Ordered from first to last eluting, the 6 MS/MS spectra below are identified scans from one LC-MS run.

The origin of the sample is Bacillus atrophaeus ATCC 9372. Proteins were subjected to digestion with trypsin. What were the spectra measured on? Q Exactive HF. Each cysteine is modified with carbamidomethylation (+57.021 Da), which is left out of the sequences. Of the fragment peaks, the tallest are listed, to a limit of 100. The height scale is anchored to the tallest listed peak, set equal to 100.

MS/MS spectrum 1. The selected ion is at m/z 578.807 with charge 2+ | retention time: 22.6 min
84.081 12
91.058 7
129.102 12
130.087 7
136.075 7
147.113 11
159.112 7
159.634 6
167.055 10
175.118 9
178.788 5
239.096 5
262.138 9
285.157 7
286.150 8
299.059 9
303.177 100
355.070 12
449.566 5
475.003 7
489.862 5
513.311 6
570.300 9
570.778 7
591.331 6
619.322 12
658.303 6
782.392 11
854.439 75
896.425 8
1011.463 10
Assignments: 159.112 a2 | 175.118 y1 | 286.150 y2-NH3 | 303.177 y2 | 513.311 b5 | 570.300 precursor-NH3^2+ | 782.392 y6-H2O | 854.439 b8
Plausible peptides:
- SVIGRPEDQR (fairly high)
Backbone bonds with an ion: 3 of 9
Precursor neutral mass: 1155.599 Da

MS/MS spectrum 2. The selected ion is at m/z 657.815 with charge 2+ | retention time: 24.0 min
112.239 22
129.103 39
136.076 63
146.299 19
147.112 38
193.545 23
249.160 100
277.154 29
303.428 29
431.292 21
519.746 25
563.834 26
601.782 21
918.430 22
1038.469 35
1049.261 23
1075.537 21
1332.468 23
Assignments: 129.103 y1-H2O | 136.076 imm. Y | 147.112 y1 | 249.160 a2 | 277.154 b2 | 431.292 y4 | 519.746 y9^2+ | 1038.469 y9
Plausible peptides:
- LYEM[Oxidation]TDDKGVK (fairly high)
Backbone bonds with an ion: 3 of 10
Precursor neutral mass: 1313.615 Da

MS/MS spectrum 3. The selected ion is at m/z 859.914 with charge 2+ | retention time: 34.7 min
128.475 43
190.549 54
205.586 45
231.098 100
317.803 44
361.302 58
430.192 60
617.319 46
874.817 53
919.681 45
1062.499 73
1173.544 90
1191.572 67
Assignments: 231.098 b2 | 430.192 b4 | 617.319 y6 | 1062.499 y11 | 1173.544 y12-NH3
Plausible peptides:
- TEAQVQSTGEAGQDVAK (fairly high)
Backbone bonds with an ion: 4 of 16
Precursor neutral mass: 1717.813 Da

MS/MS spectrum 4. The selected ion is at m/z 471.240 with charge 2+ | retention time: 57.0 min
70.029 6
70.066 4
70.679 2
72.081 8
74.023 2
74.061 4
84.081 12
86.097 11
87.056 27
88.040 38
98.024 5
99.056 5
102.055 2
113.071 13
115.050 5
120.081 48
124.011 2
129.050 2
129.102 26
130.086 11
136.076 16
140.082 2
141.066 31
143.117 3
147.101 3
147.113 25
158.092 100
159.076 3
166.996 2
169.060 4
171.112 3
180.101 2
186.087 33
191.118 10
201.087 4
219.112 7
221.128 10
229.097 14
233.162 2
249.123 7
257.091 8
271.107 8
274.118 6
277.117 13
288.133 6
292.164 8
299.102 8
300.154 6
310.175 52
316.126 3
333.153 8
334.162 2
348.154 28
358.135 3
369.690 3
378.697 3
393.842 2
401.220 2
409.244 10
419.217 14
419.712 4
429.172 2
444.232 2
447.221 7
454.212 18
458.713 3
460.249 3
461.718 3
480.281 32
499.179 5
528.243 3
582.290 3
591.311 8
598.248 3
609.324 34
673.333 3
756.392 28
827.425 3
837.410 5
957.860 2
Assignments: 72.081 imm. V | 84.081 imm. K-NH3 | 87.056 a1 | 102.055 imm. E | 120.081 imm. F | 129.102 y1-H2O | 130.086 y1-NH3 | 136.076 imm. Y | 143.117 int. AV-CO | 147.113 y1 | 158.092 a2 | 169.060 b2-NH3 | 171.112 int. AV | 186.087 b2 | 191.118 int. AF-CO | 201.087 int. EA | 219.112 int. AF | 249.123 int. FE-CO | 277.117 int. FE | 292.164 y2-H2O | 300.154 int. EAV | 310.175 y2 | 316.126 b3-NH3 | 333.153 b3 | 348.154 int. AFE | 369.690 y6-H2O^2+ | 378.697 y6^2+ | 409.244 y3 | 447.221 int. FEAV | 480.281 y4 | 591.311 y5-H2O | 609.324 y5 | 756.392 y6 | 827.425 y7
Plausible peptides:
- NAFEAVYK (high)
Backbone bonds with an ion: 7 of 7
Precursor neutral mass: 940.465 Da

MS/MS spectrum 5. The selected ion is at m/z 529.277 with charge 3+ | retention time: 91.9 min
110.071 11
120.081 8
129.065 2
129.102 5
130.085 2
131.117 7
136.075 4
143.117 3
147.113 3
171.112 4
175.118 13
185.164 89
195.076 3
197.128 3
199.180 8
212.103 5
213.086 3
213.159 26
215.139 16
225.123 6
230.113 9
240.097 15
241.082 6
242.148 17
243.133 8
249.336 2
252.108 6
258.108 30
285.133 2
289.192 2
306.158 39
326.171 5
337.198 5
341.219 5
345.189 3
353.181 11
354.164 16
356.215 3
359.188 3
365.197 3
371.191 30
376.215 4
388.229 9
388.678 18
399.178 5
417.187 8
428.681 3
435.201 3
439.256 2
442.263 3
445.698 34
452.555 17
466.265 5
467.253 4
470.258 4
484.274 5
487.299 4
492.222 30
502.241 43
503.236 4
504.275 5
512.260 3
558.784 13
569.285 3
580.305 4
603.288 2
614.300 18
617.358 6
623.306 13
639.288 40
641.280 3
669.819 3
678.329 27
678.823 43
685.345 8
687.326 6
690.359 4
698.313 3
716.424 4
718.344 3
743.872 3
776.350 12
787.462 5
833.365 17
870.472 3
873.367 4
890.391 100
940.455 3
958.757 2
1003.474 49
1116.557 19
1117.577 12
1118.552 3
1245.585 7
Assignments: 110.071 imm. H | 120.081 imm. F | 143.117 int. LG-CO | 171.112 int. LG | 175.118 y1 | 185.164 a2 | 213.159 b2 | 215.139 int. EI-CO | 225.123 int. EI-H2O | 230.113 int. QE-CO | 240.097 int. QE-H2O | 242.148 int. LQ | 243.133 int. EI | 252.108 int. GGH | 258.108 int. QE | 285.133 int. HF | 306.158 y2 | 341.219 b3 | 353.181 int. LQE-H2O | 356.215 int. EIL | 371.191 int. LQE | 388.678 y6^2+ | 399.178 int. GGHF | 417.187 y7^2+ | 435.201 y3 | 442.263 a4 | 445.698 y8^2+ | 470.258 b4 | 484.274 int. LQEI | 492.222 y4 | 502.241 y9^2+ | 558.784 y10^2+ | 614.300 y11-H2O^2+ | 623.306 y11^2+ | 639.288 y5 | 678.329 y12-H2O^2+ | 678.823 y12-NH3^2+ | 687.326 y12^2+ | 743.872 y13^2+ | 776.350 y6 | 833.365 y7 | 873.367 y8-NH3 | 890.391 y8 | 1003.474 y9 | 1116.557 y10 | 1245.585 y11
Plausible peptides:
- VLQEILGGHFGEMR (high)
Backbone bonds with an ion: 13 of 13
Precursor neutral mass: 1584.809 Da
Probable second peptide in the scan: KELDQALAVIQSAAK [z=3] - 147.113 y1 | 376.215 y4 | 504.275 y5 | 617.358 y6 | 685.345 b6 | 716.424 y7 | 787.462 y8

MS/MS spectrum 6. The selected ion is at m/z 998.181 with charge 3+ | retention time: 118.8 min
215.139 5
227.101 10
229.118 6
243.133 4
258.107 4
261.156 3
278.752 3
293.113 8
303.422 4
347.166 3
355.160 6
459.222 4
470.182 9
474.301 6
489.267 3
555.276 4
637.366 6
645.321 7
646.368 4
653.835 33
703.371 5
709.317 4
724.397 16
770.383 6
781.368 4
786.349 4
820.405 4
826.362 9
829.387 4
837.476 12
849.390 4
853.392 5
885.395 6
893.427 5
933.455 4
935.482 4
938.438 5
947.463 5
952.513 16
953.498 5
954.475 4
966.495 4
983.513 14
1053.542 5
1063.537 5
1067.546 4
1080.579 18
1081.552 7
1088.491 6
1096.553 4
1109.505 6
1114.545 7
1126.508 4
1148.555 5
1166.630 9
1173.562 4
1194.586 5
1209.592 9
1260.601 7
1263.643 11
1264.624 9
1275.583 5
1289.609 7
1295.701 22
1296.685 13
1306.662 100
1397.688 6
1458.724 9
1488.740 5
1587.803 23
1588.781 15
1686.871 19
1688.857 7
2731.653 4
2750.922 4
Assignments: 215.139 int. TL | 227.101 int. PE | 229.118 int. LD | 243.133 int. IE | 258.107 int. EQ | 293.113 int. EY | 355.160 int. PEQ | 474.301 y4 | 489.267 int. LDFL | 637.366 y5 | 645.321 y11-NH3^2+ | 653.835 y11^2+ | 703.371 y12^2+ | 724.397 y6 | 837.476 y7 | 935.482 y8-NH3 | 952.513 y8 | 1063.537 y9-NH3 | 1080.579 y9 | 1209.592 y10 | 1295.701 b11 | 1306.662 y11 | 1587.803 b13 | 1686.871 b14
Plausible peptides:
- VTLDFLINHIEYEVPEQDLSYSLVR (fairly high)
Backbone bonds with an ion: 10 of 24
Precursor neutral mass: 2991.521 Da